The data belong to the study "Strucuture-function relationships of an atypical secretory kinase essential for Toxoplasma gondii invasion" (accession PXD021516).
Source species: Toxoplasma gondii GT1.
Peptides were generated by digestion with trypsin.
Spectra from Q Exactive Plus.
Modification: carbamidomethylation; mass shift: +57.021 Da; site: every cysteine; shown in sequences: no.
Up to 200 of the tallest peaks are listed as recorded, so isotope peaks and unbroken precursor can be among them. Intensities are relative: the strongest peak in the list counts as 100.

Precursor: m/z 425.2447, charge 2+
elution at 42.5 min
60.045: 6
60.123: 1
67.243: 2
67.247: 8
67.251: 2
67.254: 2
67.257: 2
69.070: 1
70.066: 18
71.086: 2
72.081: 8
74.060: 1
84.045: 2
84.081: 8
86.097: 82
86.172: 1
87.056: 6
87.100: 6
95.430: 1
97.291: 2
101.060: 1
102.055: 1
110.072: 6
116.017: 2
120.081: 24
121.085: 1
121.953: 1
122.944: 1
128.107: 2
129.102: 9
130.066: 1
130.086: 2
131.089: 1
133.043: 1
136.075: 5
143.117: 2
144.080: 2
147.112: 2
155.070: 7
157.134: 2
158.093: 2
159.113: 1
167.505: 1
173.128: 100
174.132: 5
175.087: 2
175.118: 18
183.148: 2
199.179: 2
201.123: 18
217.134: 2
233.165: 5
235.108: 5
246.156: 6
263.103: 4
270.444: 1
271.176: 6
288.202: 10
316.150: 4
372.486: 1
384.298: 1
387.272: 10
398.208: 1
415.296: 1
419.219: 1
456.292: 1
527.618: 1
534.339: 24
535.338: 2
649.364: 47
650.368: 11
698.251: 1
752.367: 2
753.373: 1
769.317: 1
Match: SLDFVLR (fairly high, 95%)
Formula: C39H64N10O11; Mass error: -0.9 ppm; Bonds covered: 5 of 6; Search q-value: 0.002; Source protein: 5'-deoxynucleotidase (TGGT1_309290, S7W7P9); Species: Toxoplasma gondii; Measured neutral mass: 848.475 Da
Peak assignments: a1 at 60.045; Imm-V at 72.081; Imm-L/I at 86.097; Imm-L/I isotope at 87.100; Imm-F at 120.081; Imm-F isotope at 121.085; y1-NH3 at 158.093; a2 at 173.128; a2 isotope at 174.132; y1 at 175.118; b2 at 201.123; int(DF-CO) at 235.108; int(DF) at 263.103; y2-NH3 at 271.176; y2 at 288.202; b3 at 316.150; y3 at 387.272; y4 at 534.339; y4 isotope at 535.338; y5 at 649.364; y5 isotope at 650.368